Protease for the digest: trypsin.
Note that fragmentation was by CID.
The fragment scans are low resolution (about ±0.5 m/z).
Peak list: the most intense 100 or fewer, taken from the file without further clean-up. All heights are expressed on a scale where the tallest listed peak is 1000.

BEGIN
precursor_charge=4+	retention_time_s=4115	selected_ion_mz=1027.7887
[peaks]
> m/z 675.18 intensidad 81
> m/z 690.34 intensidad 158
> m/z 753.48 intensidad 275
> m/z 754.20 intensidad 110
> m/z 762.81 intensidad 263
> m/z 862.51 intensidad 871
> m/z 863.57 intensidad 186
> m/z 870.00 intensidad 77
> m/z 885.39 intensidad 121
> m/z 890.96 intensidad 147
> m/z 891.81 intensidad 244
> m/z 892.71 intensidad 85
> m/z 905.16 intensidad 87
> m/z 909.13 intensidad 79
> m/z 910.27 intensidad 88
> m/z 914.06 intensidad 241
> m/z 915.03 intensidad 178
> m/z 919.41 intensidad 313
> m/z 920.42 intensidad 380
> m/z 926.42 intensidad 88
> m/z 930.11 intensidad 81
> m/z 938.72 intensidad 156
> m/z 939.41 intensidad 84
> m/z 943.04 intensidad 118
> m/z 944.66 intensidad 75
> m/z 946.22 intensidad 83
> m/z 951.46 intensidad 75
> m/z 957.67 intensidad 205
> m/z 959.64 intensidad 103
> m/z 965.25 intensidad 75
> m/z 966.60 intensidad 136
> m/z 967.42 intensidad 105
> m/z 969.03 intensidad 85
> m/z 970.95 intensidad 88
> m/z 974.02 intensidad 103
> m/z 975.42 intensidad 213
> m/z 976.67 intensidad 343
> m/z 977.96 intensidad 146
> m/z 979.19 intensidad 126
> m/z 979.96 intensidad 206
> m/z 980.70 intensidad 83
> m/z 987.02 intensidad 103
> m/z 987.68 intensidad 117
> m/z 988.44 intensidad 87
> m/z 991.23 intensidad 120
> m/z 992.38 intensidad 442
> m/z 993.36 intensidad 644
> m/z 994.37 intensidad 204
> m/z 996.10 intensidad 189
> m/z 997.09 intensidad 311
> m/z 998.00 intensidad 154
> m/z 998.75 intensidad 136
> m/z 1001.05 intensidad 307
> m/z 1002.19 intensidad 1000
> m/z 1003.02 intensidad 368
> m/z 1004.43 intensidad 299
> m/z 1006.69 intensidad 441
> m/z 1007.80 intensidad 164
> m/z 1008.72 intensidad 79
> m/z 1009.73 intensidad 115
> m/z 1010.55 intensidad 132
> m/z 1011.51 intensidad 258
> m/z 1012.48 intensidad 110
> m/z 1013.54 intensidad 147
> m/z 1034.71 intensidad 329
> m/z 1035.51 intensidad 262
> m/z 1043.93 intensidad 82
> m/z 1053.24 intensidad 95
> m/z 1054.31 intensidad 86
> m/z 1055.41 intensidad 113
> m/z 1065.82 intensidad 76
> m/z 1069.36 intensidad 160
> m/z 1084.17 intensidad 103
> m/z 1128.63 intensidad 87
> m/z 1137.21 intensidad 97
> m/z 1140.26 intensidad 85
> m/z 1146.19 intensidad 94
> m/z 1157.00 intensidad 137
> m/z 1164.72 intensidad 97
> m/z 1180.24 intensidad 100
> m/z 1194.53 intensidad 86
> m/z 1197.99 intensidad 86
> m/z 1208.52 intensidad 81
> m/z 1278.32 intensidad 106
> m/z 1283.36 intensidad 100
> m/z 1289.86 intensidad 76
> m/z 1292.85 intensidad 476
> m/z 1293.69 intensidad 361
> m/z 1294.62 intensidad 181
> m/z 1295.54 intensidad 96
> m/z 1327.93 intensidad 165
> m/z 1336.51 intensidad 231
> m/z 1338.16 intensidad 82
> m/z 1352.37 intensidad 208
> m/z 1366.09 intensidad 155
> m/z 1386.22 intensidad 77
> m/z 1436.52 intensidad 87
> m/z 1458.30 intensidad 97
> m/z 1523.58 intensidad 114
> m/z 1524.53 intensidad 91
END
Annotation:
- 1010.55: y8
- 1034.71: y18++
- 1084.17: y19++ +V
- 1292.85: y22++ +PC[Carbamidomethyl]C[Carbamidomethyl]
- 862.51: y22+++
- 939.41: b8
- 970.95: b18++
- 1289.86: b24++
- 1338.16: b25++ +P
Ranked matches:
* VLALYNQHNPGASASPC[Carbamidomethyl]C[Carbamidomethyl]VPQALEPLPIVYYVGRKPK picked at isotope +1 (prob. 35%)
Measured neutral mass: 4107.126 Da (M+1 peak)